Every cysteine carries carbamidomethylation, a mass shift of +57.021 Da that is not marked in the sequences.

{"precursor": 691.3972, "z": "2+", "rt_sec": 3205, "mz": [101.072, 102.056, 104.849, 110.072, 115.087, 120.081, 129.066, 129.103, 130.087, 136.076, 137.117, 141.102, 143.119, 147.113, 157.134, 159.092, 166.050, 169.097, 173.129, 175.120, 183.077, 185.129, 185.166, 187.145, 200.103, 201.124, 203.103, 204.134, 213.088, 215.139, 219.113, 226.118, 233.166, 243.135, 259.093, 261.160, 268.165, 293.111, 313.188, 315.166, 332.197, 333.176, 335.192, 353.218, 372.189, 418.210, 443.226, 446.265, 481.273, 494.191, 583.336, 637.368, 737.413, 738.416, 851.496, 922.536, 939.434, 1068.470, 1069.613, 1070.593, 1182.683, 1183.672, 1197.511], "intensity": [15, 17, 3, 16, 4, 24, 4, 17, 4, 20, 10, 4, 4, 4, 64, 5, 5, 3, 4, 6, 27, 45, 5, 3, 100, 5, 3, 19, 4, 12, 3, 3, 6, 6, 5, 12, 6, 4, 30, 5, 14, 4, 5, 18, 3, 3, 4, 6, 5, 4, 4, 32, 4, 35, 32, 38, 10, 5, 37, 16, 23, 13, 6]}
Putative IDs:
- AQLFALTGVQPAR[Label:13C(6)15N(4)] (confidence 99%)
Theoretical neutral mass: 1380.7753 Da; Precursor mass error: +3.3 ppm; Intensity explained: 62%; Bonds covered: 9 of 12; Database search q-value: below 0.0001; Order taken from the database: A1-Q2, G8-V9, P11-A12
Peak labels: 200.103 [b2], 185.129 [y1], 922.536 [y9], 1069.613 [y10], 738.416 [y7], 851.496 [y8], 637.368 [y6], 313.188 [b3], 183.077 [b2-NH3], 120.081 [immonium F], 1182.683 [y11], 353.218 [y3], 101.072 [immonium Q], 332.197 [int. LFA], 261.160 [int. LF], 215.139 [int. LT], 233.166 [int. LF-CO], 481.273 [y4], 141.102 [int. PA-CO], 443.226 [b4-NH3], 583.336 [y11-NH3^2], 219.113 [int. FA], 169.097 [int. PA], 187.145 [int. LT-CO], 226.118 [int. QP]

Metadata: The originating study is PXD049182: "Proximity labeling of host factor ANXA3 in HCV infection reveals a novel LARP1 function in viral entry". Sample details: organism: Homo sapiens; hepatitis C virus; strain: Huh7.5; material: cell lysate streptavidin pull-down; extract: biotinylated proteins, streptavidin enrichment, in-gel trypsin digest. Proteins were cut into peptides with trypsin. Fragmentation by HCD; spectra measured on Q Exactive.